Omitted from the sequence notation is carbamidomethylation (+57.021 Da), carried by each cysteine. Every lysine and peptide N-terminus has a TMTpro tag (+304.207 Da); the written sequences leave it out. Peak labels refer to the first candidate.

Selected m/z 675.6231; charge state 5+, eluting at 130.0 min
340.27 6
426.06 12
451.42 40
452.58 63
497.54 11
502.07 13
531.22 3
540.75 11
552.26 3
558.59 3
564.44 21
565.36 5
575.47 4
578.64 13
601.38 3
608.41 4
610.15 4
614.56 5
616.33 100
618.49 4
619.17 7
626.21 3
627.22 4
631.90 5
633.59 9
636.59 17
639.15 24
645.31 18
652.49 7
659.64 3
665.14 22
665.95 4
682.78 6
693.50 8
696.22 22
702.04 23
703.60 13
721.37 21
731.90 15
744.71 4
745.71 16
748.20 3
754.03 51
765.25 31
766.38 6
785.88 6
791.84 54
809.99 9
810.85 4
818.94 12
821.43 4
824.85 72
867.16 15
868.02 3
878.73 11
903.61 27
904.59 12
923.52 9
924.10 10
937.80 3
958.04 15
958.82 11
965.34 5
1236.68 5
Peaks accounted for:
ion	m/z
b2^2+	426.06
y1	451.42
y5^2+	452.58
y6^2+	502.07
y7^2+	558.59
y2	564.44
y2 13C	565.36
b5^2+	575.47
b6^2+	631.90
y9^2+	636.59
y10^2+	665.14
y3	693.50
b7^2+	696.22
y11^2+	721.37
b8^2+	745.71
y12^2+	765.25
b9^2+	809.99
b10^2+	867.16
y14^2+	878.73
y5	903.61
y5 13C	904.59
b11^2+	923.52
b12-H2O^2+	958.04
Proposed sequence: IKPTTLQVENISIGGVLVPLELK
ID confidence: firm
Close rivals: n/a
Molecular formula: C137[13C]21H272N30[15N]6O42
Monoisotopic mass: 3373.0781 Da
Bonds covered: 17 of 22
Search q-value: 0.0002
Species: Mus musculus
Neutral mass: 3373.079 Da

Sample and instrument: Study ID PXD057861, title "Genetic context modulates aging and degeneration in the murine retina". The sample under study is from Mus musculus. Experimental condition: material: retina; mixed conditions: nine mouse strains at 4, 12 and 18 months, both sexes, plus pooled carrier channel. Enzyme: trypsin. Acquisition: CID on Orbitrap Eclipse. Fragments were measured at unit resolution, so match them within 0.5 m/z.